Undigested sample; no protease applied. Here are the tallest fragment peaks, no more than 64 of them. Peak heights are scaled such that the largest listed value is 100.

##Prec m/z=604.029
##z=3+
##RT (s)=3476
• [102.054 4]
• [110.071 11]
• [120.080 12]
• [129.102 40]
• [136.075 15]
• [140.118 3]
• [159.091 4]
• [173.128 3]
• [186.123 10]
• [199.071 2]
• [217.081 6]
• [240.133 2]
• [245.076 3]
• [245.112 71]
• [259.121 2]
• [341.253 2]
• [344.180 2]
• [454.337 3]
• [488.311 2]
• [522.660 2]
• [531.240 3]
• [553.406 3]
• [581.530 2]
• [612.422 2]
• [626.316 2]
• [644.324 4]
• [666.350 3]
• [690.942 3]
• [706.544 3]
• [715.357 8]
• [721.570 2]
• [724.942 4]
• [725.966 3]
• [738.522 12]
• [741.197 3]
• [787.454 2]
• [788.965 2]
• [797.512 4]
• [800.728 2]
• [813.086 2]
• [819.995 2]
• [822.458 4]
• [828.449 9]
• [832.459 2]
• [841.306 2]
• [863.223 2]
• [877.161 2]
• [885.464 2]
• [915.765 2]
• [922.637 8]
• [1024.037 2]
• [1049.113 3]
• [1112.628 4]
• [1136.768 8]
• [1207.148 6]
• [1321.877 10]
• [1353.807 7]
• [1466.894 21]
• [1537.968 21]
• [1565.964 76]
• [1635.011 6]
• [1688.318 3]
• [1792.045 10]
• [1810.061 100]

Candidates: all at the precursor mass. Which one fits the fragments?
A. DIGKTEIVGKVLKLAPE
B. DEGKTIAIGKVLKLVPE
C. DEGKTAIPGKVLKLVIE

B

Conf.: 0.99
Fragment matches:
- 1810.06: p
- 1565.96: b15
- 245.11: y2
- 1537.97: a15
- 1466.89: b14
- 828.45: b8
- 715.36: b7
- 1353.81: b13
- 217.08: a2
- 102.05: E immonium
- 644.32: b6
- 1112.63: b11
- 724.94: b14-H2O(2+)
- 797.51: y7
- 245.08: b2
- 454.34: int(VLKL)
- 531.24: b5
- 690.94: y13(2+)
- 341.25: int(KVL)
- 344.18: y3
- 885.46: b9
- 626.32: b6-H2O